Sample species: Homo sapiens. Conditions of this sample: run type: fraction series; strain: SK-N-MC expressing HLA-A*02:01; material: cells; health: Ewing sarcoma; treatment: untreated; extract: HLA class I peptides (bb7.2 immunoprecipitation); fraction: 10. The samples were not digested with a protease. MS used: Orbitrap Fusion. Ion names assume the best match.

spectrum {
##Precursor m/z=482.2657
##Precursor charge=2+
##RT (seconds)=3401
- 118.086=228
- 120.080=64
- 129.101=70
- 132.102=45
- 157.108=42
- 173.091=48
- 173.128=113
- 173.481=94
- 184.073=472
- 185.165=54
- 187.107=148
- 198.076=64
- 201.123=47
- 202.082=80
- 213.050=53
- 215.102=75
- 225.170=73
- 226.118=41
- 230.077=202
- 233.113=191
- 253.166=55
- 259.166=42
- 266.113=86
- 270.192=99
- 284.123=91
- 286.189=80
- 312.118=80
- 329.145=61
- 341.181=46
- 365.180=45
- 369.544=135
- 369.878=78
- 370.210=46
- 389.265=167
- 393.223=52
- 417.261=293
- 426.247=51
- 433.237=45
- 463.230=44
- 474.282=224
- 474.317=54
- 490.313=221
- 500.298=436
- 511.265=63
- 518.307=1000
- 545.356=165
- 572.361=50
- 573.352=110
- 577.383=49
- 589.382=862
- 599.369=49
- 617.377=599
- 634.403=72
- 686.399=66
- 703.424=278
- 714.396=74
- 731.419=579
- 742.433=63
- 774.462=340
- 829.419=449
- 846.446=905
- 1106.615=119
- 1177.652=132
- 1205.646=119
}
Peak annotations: [(118.09, "y1 +V"), (233.11, "y2 +D"), (270.19, "b2 +RL"), (417.26, "b3 +F"), (518.31, "b4 +T"), (617.38, "b5 +V"), (731.42, "b6 +N"), (846.45, "b7 +D"), (215.10, "y2-H2O"), (329.15, "y3-H2O"), (253.17, "b2-NH3"), (500.30, "b4-H2O"), (599.37, "b5-H2O"), (714.40, "b6-NH3"), (829.42, "b7-NH3"), (389.27, "a3"), (490.31, "a4"), (589.38, "a5"), (703.42, "a6"), (173.13, "int(TV-CO)"), (201.12, "int(TV)"), (202.08, "int(ND-CO)"), (230.08, "int(ND)"), (120.08, "imm F")]
Candidate: RLFTVNDV - secure
Formula: C43H70N12O13
Intensity explained: 65%
Neutral mass: 962.517 Da